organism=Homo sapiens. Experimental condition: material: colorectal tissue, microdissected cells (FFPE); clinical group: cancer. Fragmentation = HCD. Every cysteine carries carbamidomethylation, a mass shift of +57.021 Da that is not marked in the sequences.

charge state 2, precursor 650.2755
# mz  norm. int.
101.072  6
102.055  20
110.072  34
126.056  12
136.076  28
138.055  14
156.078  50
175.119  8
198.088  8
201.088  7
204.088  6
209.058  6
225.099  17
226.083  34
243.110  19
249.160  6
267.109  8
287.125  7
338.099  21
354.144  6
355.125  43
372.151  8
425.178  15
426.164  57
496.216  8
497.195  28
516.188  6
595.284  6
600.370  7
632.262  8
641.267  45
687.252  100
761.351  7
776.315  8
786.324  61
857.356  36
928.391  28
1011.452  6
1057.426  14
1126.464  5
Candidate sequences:
* QNEAAVGNCAEH	confident, 99%
Modifications: only the fixed ones; Molecular formula: C50H78N18O21S; Monoisotopic mass: 1298.5310 Da; Error: +4.2 ppm; Matched intensity: 81%; Species: Homo sapiens; Precursor neutral mass: 1298.536 Da; Residues whose order the peaks leave open: Q1-N2, G7-N8, C9-E11
Peak annotations: a1 101.072; imm. E 102.055; imm. H 110.072; y1 156.078; internal EA 201.088; b2-H2O 225.099; b2-NH3 226.083; b2 243.110; y2-H2O 267.109; b3-H2O 354.144; b3-NH3 355.125; b3 372.151; b4-H2O 425.178; b4-NH3 426.164; b5-H2O 496.216; b5-NH3 497.195; y4 516.188; b6-H2O 595.284; precursor-H2O^2 641.267; y6 687.252; y7 786.324; y8 857.356; y9 928.391; y10 1057.426; b11-H2O 1126.464